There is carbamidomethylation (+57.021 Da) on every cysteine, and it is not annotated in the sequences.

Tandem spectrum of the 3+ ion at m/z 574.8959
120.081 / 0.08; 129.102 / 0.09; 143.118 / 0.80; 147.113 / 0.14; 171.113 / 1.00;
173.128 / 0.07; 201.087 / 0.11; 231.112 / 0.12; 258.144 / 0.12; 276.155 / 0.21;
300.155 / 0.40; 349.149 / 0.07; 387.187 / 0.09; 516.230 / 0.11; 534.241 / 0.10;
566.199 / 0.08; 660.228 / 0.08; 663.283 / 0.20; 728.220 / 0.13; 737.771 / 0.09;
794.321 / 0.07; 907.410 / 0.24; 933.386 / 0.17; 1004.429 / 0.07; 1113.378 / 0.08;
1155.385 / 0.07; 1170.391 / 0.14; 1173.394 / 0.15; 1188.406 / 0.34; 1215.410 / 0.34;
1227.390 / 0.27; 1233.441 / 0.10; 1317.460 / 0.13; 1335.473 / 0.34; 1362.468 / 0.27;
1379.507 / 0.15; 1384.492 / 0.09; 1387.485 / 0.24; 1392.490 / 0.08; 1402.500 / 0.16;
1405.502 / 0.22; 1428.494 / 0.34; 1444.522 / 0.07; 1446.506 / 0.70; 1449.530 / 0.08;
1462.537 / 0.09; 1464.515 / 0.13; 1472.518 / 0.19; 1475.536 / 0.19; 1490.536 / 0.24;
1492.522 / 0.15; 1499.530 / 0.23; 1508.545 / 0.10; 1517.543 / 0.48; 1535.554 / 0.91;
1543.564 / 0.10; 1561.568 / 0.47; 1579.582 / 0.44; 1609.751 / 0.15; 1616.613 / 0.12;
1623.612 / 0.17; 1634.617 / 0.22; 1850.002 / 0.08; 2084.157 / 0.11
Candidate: unassigned
Precursor neutral mass: 1721.666 Da

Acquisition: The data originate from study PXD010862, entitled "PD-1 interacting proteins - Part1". organism=Mus musculus. For digestion, trypsin was used. Analysis was carried out on Orbitrap Fusion Lumos. Multiply charged fragments may be listed at their singly charged m/z, since the data were charge-deconvoluted.